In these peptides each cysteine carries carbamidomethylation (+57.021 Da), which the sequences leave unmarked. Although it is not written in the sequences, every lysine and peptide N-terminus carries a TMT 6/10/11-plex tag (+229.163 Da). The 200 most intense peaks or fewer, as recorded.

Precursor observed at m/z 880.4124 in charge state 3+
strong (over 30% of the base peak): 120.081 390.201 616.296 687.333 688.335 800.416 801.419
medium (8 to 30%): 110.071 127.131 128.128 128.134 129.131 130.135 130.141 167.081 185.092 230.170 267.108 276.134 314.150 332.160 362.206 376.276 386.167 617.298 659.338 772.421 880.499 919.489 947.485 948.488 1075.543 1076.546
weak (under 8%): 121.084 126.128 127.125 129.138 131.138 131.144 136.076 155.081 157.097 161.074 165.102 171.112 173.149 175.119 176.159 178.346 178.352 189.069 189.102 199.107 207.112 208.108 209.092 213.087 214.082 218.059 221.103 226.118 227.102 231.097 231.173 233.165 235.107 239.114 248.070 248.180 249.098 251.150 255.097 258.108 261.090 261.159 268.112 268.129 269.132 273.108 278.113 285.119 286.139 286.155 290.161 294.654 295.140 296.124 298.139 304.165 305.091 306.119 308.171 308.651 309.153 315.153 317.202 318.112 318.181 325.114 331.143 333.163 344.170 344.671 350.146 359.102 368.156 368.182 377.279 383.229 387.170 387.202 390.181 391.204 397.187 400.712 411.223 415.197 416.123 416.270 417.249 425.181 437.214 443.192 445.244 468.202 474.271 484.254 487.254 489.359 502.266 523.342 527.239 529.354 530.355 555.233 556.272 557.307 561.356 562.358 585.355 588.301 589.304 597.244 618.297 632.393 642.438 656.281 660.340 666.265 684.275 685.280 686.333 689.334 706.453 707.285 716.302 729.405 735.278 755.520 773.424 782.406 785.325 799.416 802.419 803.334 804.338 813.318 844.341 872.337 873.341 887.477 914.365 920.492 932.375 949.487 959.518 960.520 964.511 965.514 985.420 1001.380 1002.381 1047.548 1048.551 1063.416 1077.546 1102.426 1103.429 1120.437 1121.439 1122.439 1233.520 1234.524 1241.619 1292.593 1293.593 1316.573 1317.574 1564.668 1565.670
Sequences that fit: {"CPEALFQPSFLGMESCGIHET": "high, 99%"}
Mods: only the fixed ones
Chemical formula: C112[13C]4H176N27[15N]O36S3
Calculated mass: 2638.2069 Da
Explained intensity: 82%
Backbone bonds with an ion: 15 of 20
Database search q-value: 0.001
Precursor neutral mass: 2638.215 Da
Order taken from the database: P8-F10, G17-I18, H19-T21
Assigned peaks: 110.071: imm(H) | 120.081: imm(F) | 121.084: imm(F) isotope | 126.128: reporter ion | 127.125: reporter ion | 127.131: reporter ion | 128.128: reporter ion | 128.134: reporter ion | 129.131: reporter ion | 129.138: reporter ion | 130.135: reporter ion | 130.141: reporter ion | 131.138: reporter ion | 131.144: reporter ion | 157.097: internal-PS-CO | 161.074: internal-GM-CO | 167.081: internal-PS-H2O | 171.112: internal-LG | 185.092: internal-PS | 189.069: internal-GM | 199.107: internal-PE-CO | 207.112: internal-SF-CO | 209.092: internal-PE-H2O | 218.059: internal-CG | 226.118: internal-QP | 227.102: internal-PE | 230.170: intact tag | 231.097: y2-H2O | 231.173: intact tag isotope | 233.165: internal-LF-CO | 235.107: internal-SF | 239.114: internal-HE-CO | 248.070: internal-SC | 249.098: internal-HE-H2O | 251.150: internal-IH | 261.090: internal-ME | 261.159: internal-LF | 267.108: internal-HE | 268.112: internal-HE isotope | 276.134: internal-FQ | 298.139: internal-PEA | 305.091: internal-SCG | 308.171: internal-GIH | 314.150: internal-PSF-H2O | 315.153: internal-PSF-H2O isotope | 318.112: internal-GME | 318.181: internal-FLG | 331.143: internal-CGI | 332.160: internal-PSF | 333.163: internal-PSF isotope | 362.206: a1 | 368.156: y3-H2O | 386.167: y3 | 387.170: y3 isotope | 390.201: b1 | 391.204: b1 isotope | 411.223: internal-PEAL | 437.214: internal-GIHE | 445.244: internal-PSFL | 468.202: internal-CGIH | 487.254: b2 | 502.266: internal-PSFLG | 556.272: y5 | 588.301: a3 | 589.304: a3 isotope | 616.296: b3 | 617.298: b3 isotope | 618.297: b3 2nd isotope | 659.338: a4 | 660.340: a4 isotope | 687.333: b4 | 688.335: b4 isotope | 689.334: b4 2nd isotope | 716.302: y6 | 772.421: a5 | 773.424: a5 isotope | 782.406: b5-H2O | 785.325: y7-H2O | 800.416: b5 | 801.419: b5 isotope | 802.419: b5 2nd isotope | 803.334: y7 | 804.338: y7 isotope | 914.365: y8-H2O | 919.489: a6 | 920.492: a6 isotope | 932.375: y8 | 947.485: b6 | 948.488: b6 isotope | 949.487: b6 2nd isotope | 1047.548: a7 | 1048.551: a7 isotope | 1063.416: y9 | 1075.543: b7 | 1076.546: b7 isotope | 1077.546: b7 2nd isotope | 1102.426: y10-H2O | 1103.429: y10-H2O isotope | 1120.437: y10 | 1121.439: y10 isotope | 1122.439: y10 2nd isotope | 1233.520: y11 | 1234.524: y11 isotope | 1241.619: b9-H2O | 1564.668: y14 | 1565.670: y14 isotope

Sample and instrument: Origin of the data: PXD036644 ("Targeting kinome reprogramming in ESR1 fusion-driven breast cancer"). The study covers Homo sapiens and Mus musculus. Sample details: material: patient-derived xenograft tumor; clinical group: ER-positive breast cancer; fraction: 05. Peptides were generated by digestion with trypsin. Recorded with HCD fragmentation (instrument: LTQ Orbitrap).